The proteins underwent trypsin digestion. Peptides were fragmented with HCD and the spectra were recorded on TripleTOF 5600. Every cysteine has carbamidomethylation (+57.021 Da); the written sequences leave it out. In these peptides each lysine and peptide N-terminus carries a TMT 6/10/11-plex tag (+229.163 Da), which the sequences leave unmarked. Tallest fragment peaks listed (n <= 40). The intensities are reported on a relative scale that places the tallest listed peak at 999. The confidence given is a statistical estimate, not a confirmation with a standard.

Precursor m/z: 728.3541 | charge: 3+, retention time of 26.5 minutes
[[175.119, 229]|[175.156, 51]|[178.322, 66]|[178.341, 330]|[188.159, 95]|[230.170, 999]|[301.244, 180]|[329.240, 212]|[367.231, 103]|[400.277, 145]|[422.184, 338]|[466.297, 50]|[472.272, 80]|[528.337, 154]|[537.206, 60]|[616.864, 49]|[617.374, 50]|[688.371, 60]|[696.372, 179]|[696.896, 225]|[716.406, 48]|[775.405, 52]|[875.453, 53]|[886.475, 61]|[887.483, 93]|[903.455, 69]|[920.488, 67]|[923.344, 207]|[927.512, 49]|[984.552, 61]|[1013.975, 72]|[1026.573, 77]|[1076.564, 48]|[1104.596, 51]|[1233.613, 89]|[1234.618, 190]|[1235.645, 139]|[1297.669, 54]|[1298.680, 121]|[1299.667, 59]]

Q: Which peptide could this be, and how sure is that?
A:
- VAQCSQKPCEDSCR (99%)

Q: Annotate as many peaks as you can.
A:
- 175.119: y1
- 230.170: cleaved tag
- 301.244: a1
- 329.240: b1
- 400.277: b2
- 422.184: y3
- 528.337: b3
- 537.206: y4
- 688.371: b4
- 775.405: b5
- 903.455: b6
- 923.344: y7

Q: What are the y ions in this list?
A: y1, y3, y4 and y7.

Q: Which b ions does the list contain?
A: b1, b2, b3, b4, b5 and b6.

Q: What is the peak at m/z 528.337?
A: What appears at m/z 528.337 is b3, namely the first 3 residues (VAQ), charge 1+.

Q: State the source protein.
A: von Willebrand factor (VWF, P04275), residues 2465 to 2478.